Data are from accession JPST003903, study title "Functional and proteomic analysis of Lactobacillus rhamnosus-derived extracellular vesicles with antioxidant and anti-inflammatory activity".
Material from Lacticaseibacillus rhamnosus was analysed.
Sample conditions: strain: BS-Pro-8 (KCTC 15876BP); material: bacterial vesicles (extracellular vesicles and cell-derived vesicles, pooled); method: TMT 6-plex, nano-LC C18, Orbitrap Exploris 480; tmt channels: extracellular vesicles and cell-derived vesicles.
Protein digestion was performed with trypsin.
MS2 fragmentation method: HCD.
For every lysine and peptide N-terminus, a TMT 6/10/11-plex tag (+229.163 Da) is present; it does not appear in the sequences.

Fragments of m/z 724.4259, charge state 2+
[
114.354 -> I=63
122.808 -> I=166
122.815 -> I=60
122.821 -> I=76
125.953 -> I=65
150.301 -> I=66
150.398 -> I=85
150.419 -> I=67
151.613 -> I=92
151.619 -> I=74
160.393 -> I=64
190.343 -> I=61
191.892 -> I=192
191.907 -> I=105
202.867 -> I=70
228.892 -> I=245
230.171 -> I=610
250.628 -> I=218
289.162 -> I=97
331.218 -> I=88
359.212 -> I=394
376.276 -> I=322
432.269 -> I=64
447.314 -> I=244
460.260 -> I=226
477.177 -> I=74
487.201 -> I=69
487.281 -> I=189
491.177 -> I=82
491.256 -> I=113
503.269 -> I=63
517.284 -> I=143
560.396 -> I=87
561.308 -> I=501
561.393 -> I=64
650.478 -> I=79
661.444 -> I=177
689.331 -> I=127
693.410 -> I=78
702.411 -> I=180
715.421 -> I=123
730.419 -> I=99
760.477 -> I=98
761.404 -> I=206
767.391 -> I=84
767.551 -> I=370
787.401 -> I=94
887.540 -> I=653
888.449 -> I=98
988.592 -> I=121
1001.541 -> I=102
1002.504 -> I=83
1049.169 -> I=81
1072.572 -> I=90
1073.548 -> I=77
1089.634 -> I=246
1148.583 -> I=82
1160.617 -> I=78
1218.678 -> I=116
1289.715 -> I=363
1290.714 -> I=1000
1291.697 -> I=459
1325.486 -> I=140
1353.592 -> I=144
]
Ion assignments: y1 +K 376.276, y2 +A 447.314, y3 +I 560.396, y4 +T 661.444, y6 +PE 887.540, y7 +T 988.592, y8 +T 1089.634, b1 +E 359.212, b2 +T 460.260, b3 +T 561.308, b5 +PE 787.401, b6 +T 888.449, b7 +I 1001.541, b8 +A 1072.572, a1 331.218, a2 432.269, precursor-H2O++ 715.421, cleaved tag 230.171
Interpretation: ETTPETIAK, firm, 99%
Modified residues: only the fixed ones | Chemical formula: C58[13C]8H112N12[15N]2O21 | Calculated mass: 1446.8336 Da | Share of listed intensity explained: 39% | Backbone bonds with an ion: 7 of 8 | Residues whose order the peaks leave open: P4-E5